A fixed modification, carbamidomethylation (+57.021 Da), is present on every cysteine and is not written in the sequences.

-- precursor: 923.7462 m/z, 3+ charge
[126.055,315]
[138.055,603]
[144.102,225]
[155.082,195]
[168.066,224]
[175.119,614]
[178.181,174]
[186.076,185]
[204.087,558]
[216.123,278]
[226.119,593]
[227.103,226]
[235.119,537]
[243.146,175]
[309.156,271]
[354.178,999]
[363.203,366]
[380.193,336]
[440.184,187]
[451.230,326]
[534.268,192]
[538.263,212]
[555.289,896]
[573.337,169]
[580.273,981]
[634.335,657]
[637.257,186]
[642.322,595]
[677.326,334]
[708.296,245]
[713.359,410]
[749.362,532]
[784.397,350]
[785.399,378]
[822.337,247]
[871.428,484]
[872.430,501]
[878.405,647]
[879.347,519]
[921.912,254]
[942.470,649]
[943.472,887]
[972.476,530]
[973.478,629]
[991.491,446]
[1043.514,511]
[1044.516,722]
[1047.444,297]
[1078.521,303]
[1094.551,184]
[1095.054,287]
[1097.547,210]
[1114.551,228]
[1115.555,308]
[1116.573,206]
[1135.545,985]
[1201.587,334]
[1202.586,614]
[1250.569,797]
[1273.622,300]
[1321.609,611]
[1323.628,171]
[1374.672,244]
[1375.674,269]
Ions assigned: 175.12 y1 +R | 634.34 y5 | 749.36 y6 +D | 878.41 y7 +E | 991.49 y8 +L | 1078.52 y9 +S | 1135.55 y10 +G | 1250.57 y11 +D | 1321.61 y12 +A | 235.12 b2 +HP | 637.26 b6 | 708.30 b7 +A | 822.34 b8 +N | 440.18 b9++ +G | 1047.44 b11 +PA | 309.16 y5-NH3++ | 973.48 y8-H2O | 226.12 internal-GPA
Top hit: HPSDEAANGPASGEQADGSLEDSCIVR
P(correct): 99%
Lower-ranked matches: none close
Modifications: only the fixed ones
Mass error: +8.1 ppm
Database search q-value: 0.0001
Species: Mus musculus
Order not shown by the fragments: H1-P2, S3-A6, P10-A11, S12-Q15, S23-V26

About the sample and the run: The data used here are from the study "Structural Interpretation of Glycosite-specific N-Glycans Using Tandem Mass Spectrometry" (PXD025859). Sample conditions: organism: Mus musculus; material: brain; treatment: hexosaminidase. For digestion, trypsin was used. Instrument: Orbitrap Fusion Lumos, HCD.